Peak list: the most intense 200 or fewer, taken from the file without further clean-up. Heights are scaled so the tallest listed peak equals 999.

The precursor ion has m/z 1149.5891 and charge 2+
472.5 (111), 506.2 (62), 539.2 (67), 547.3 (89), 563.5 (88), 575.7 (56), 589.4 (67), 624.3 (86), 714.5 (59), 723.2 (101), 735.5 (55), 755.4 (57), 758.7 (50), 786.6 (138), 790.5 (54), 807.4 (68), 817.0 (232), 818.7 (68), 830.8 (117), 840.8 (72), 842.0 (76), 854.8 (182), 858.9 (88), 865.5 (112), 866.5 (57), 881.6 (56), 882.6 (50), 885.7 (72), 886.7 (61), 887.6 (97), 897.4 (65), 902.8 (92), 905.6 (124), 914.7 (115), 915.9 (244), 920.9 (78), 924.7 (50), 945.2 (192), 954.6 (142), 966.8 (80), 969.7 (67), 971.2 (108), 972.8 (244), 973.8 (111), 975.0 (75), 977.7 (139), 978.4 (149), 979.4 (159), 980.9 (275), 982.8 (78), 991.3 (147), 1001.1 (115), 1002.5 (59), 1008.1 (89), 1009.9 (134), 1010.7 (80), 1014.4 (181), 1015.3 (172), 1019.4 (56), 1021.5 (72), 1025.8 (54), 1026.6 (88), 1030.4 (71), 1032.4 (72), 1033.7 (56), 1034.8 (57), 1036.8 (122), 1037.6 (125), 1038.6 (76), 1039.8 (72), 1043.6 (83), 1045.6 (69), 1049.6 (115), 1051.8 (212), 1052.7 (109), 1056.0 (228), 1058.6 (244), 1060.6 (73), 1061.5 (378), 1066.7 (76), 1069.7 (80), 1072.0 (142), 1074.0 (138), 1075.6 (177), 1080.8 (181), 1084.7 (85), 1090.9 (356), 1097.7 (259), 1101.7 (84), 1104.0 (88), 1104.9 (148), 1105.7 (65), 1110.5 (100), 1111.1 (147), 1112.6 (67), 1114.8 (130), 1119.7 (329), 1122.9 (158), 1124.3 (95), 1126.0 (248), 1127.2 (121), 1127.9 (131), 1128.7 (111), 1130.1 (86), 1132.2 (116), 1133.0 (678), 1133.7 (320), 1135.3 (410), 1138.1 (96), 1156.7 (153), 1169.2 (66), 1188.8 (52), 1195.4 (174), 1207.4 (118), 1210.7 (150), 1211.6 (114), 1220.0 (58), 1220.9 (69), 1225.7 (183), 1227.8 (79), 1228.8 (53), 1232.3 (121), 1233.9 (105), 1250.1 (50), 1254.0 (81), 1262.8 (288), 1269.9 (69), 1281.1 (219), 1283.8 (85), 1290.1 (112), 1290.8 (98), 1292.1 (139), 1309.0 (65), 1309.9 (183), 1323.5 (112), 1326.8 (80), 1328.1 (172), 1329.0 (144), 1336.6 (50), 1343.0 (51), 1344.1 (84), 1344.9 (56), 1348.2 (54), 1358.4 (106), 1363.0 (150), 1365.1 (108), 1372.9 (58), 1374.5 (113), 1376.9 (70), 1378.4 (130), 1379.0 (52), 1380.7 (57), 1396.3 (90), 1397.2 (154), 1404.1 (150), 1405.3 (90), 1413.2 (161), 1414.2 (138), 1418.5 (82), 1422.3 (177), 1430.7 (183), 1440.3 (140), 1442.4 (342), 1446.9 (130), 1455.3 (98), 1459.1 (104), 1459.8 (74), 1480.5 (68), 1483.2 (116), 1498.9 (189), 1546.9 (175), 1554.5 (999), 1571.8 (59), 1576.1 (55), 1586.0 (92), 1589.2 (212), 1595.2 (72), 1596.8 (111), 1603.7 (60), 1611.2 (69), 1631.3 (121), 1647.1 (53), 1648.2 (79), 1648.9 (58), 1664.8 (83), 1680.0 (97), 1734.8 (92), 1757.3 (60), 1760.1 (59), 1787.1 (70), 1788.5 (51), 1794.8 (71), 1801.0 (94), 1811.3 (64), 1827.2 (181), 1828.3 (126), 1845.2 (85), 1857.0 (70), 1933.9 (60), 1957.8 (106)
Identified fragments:
472.5 → y4
539.2 → b4
624.3 → a5
735.5 → b6-H2O
881.6 → b7
1210.7 → b10-NH3
1211.6 → b10-NH3 M+1
1326.8 → b11
Top hit: FDYILTQQAFVSVDAGAPLDK
Certainty: 90%
Mods: none
Mass error: +2.5 ppm
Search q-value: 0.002

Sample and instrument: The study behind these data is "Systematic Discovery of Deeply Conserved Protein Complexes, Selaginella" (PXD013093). Taxonomy: Selaginella moellendorffii. Protease: trypsin. The instrument in this experiment was Orbitrap Fusion Lumos. Low-resolution MS/MS; allow 0.5 m/z on fragment masses.